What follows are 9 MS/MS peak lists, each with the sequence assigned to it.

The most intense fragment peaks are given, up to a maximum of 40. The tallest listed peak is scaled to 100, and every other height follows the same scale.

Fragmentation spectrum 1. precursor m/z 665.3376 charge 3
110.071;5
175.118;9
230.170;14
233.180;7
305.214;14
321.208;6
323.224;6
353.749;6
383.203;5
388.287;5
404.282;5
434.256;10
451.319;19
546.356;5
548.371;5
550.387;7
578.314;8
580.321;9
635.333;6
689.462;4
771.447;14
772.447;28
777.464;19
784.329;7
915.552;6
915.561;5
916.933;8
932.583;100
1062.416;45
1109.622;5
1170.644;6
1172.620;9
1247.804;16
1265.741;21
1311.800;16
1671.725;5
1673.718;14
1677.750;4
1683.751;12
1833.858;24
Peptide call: [+304.2071]-ESNC[+45.9877]YDPERVK[+304.2071]
Confidence: good, 90%
Neutral mass: 1992.991 Da
Interpreted peaks: 451.319 [y1+]; 550.387 [y2+]; 353.749 [y3++]; 932.583 [y5+]; 434.256 [b1+]; 635.333 [b3+]; 784.329 [b4+]; 1062.416 [b6+]; 689.462 [y3-NH3+]; 915.561 [y5-NH3+]; 383.203 [int(PER)]; 305.214 [whole tag]

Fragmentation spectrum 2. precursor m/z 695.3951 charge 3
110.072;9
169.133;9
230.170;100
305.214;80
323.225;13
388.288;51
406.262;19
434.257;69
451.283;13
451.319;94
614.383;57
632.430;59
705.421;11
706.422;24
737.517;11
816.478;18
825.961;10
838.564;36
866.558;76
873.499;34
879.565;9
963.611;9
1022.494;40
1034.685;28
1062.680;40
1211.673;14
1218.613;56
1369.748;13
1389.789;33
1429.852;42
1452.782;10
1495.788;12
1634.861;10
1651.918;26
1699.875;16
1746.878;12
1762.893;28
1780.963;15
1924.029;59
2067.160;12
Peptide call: [+304.2071]-EK[+304.2071]PVC[+45.9877]GTTYK[+304.2071]
Confidence: good, 90%
From protein: Caprin-1 (Caprin1, Q60865); Neutral mass: 2083.163 Da
Interpreted peaks: 451.319 [y1+]; 614.383 [y2+]; 816.478 [y4+]; 873.499 [y5+]; 1022.494 [y6+]; 1218.613 [y8+]; 825.961 [y9++]; 434.257 [b1+]; 866.558 [b2+]; 963.611 [b3+]; 1062.680 [b4+]; 1211.673 [b5+]; 1369.748 [b7+]; 1452.782 [b8-H2O+]; 406.262 [a1+]; 838.564 [a2+]; 1034.685 [a4+]; 305.214 [whole tag]

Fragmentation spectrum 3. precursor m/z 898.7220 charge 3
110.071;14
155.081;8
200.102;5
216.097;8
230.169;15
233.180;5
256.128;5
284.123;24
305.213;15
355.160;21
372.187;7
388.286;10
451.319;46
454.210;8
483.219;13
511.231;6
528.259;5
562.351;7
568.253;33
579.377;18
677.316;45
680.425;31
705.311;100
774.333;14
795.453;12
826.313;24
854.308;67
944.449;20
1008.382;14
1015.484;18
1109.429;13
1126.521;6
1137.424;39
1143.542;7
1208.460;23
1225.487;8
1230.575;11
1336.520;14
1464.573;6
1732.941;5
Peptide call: [+304.2071]-C[+45.9877]GGHC[+45.9877]PGEAQQSQAC[+45.9877]DTQK[+304.2071]
Confidence: good, 90%
From protein: Properdin (Cfp, P11680); Neutral mass: 2693.144 Da
Interpreted peaks: 451.319 [y1+]; 579.377 [y2+]; 680.425 [y3+]; 795.453 [y4+]; 944.449 [y5+]; 1015.484 [y6+]; 1143.542 [y7+]; 1230.575 [y8+]; 454.210 [b1+]; 511.231 [b2+]; 568.253 [b3+]; 705.311 [b4+]; 854.308 [b5+]; 1008.382 [b7+]; 1137.424 [b8+]; 1208.460 [b9+]; 1336.520 [b10+]; 1464.573 [b11+]; 562.351 [y2-NH3+]; 1126.521 [y7-NH3+]; 677.316 [a4+]; 826.313 [a5+]; 1109.429 [a8+]; 155.081 [int(PG)]; 200.102 [int(AQ)]; 216.097 [int(QS)]; 284.123 [int(PGE)]; 355.160 [int(PGEA)]; 483.219 [int(PGEAQ)]; 110.071 [immonium H]; 305.213 [whole tag]

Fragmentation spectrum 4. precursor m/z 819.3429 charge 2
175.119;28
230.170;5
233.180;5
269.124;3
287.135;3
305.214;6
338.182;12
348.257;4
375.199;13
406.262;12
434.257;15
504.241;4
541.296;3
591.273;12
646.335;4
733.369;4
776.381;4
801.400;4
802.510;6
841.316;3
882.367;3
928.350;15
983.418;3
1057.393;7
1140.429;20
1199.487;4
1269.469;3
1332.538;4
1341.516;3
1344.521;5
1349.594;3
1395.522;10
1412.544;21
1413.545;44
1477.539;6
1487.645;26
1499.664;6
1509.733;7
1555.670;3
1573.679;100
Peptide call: [+304.2071]-EM[+15.9949]ESC[+45.9877]TSEAER
Confidence: good, 90%
From protein: Proline dehydrogenase 1, mitochondrial (Prodh, Q9WU79); Neutral mass: 1636.671 Da
Interpreted peaks: 175.119 [y1+]; 375.199 [y3+]; 504.241 [y4+]; 591.273 [y5+]; 841.316 [y7+]; 928.350 [y8+]; 1057.393 [y9+]; 434.257 [b1+]; 287.135 [y2-NH3+]; 1140.429 [y10-CH4SO+]; 646.335 [b3-CH4SO+]; 733.369 [b4-CH4SO+]; 882.367 [b5-CH4SO+]; 983.418 [b6-CH4SO+]; 1199.487 [b8-CH4SO+]; 406.262 [a1+]; 305.214 [whole tag]

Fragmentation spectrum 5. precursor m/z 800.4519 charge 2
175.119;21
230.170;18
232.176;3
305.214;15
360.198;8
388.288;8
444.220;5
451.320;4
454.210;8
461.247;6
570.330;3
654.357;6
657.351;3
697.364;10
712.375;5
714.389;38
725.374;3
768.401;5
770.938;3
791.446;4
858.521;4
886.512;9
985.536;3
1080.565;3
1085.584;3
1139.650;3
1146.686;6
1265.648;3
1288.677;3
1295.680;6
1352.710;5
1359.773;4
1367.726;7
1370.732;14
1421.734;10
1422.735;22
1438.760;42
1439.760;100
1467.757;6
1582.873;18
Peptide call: [+304.2071]-C[+45.9877]K[+304.2071]PGVTGQR
Confidence: good, 90%
From protein: Laminin subunit gamma-2 (Lamc2, Q61092); Neutral mass: 1598.889 Da
Interpreted peaks: 175.119 [y1+]; 360.198 [y3+]; 461.247 [y4+]; 714.389 [y7+]; 1146.686 [y8+]; 454.210 [b1+]; 886.512 [b2+]; 1139.650 [b5+]; 570.330 [b5++]; 444.220 [y4-NH3+]; 697.364 [y7-NH3+]; 858.521 [a2+]; 791.446 [p-H2O++]; 305.214 [whole tag]

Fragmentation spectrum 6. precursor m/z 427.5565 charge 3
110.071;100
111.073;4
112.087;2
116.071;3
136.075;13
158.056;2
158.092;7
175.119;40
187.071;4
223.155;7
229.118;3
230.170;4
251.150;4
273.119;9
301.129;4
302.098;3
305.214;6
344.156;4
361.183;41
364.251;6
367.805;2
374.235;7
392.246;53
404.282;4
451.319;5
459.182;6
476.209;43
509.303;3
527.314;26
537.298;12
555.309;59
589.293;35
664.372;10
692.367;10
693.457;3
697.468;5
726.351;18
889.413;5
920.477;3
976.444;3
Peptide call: (tmtpro)-SYHIDADR
Confidence: firm, 99%
Mods: a TMTpro tag on the N-terminus; Chemical formula: C49[13C]7H86N14[15N]2O18; Precursor error: -0.4 ppm; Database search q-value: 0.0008; From protein: AMP deaminase 1 (Ampd1, Q3V1D3); Neutral mass: 1279.648 Da; Order taken from the database: A6-D7
Interpreted peaks: 175.119 [y1+]; 361.183 [y3+]; 476.209 [y4+]; 589.293 [y5+]; 726.351 [y6+]; 889.413 [y7+]; 392.246 [b1+]; 555.309 [b2+]; 692.367 [b3+]; 920.477 [b5+]; 158.092 [y1-NH3+]; 273.119 [y2-NH3+]; 344.156 [y3-NH3+]; 459.182 [y4-NH3+]; 537.298 [b2-H2O+]; 364.251 [a1+]; 527.314 [a2+]; 664.372 [a3+]; 187.071 [int(DA)]; 223.155 [int(HI-CO)]; 229.118 [int(ID)]; 251.150 [int(HI)]; 301.129 [int(YH)]; 302.098 [int(DAD)]; 110.071 [immonium H]; 112.087 [immonium R-NH3]; 136.075 [immonium Y]; 305.214 [whole tag]; 111.073 [immonium H M+1]

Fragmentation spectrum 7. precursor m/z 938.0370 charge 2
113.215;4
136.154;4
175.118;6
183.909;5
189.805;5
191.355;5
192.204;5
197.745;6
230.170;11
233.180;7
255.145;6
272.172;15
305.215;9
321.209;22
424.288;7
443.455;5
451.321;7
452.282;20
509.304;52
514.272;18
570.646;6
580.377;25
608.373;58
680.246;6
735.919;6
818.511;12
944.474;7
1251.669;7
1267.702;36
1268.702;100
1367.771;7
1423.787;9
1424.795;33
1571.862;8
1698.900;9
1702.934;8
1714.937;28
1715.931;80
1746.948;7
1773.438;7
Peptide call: (tmtpro)-FGVPLLSTLEQNPR
Confidence: firm, 99%
Mods: a TMTpro tag on the N-terminus; Chemical formula: C79[13C]7H140N20[15N]2O24; Precursor error: +0.4 ppm; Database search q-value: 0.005; Neutral mass: 1874.059 Da; Order taken from the database: P4-L5, S7-E10, Q11-N12
Interpreted peaks: 175.118 [y1+]; 272.172 [y2+]; 514.272 [y4+]; 944.474 [y8+]; 1267.702 [y11+]; 1423.787 [y13+]; 452.282 [b1+]; 509.304 [b2+]; 608.373 [b3+]; 818.511 [b5+]; 255.145 [y2-NH3+]; 424.288 [a1+]; 580.377 [a3+]; 305.215 [whole tag]

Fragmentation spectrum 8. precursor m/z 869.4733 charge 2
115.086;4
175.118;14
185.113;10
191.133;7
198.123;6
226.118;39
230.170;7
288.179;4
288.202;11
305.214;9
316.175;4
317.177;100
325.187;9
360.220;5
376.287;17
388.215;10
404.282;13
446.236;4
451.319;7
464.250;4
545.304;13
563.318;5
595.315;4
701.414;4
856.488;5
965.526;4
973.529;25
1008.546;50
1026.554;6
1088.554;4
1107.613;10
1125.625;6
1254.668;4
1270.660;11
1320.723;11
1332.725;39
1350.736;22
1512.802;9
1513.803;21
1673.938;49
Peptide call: (tmtpro)-VM(ox)VDSLVEQEIR
Confidence: firm, 99%
Mods: a TMTpro tag on the N-terminus and oxidation on M2; Chemical formula: C68[13C]7H129N17[15N]2O25S; Precursor error: +1.0 ppm; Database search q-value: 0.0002; From protein: Nuclear pore complex protein Nup107 (Nup107, Q8BH74); Neutral mass: 1736.932 Da; Order taken from the database: M2-V3, S5-L6, V7-E8, Q9-E10
Interpreted peaks: 175.118 [y1+]; 288.202 [y2+]; 545.304 [y4+]; 973.529 [y8+]; 1088.554 [y9+]; 404.282 [b1+]; 965.526 [b6+]; 1270.660 [y11-CH4SO+]; 701.414 [b4-CH4SO+]; 376.287 [a1+]; 305.214 [whole tag]

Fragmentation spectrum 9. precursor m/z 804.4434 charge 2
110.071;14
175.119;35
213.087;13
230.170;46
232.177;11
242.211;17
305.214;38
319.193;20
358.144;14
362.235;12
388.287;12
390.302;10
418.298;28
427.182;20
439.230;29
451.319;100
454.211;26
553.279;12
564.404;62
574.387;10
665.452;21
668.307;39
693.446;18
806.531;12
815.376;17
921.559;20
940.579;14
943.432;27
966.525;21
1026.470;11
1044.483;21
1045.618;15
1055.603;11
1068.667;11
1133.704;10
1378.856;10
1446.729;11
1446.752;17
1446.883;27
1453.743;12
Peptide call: [+304.2071]-C[+45.9877]VDFQTLK[+304.2071]
Confidence: good, 90%
From protein: DNA replication licensing factor MCM5 (Mcm5, P49718); Neutral mass: 1606.872 Da
Interpreted peaks: 451.319 [y1+]; 564.404 [y2+]; 665.452 [y3+]; 940.579 [y5+]; 1055.603 [y6+]; 454.211 [b1+]; 553.279 [b2+]; 668.307 [b3+]; 815.376 [b4+]; 943.432 [b5+]; 1044.483 [b6+]; 1026.470 [b6-H2O+]; 305.214 [whole tag]

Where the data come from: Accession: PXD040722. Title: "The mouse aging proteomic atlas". Taxon: Mus musculus. Enzymatic digestion was performed using trypsin. The measurements were made on Orbitrap Fusion Lumos.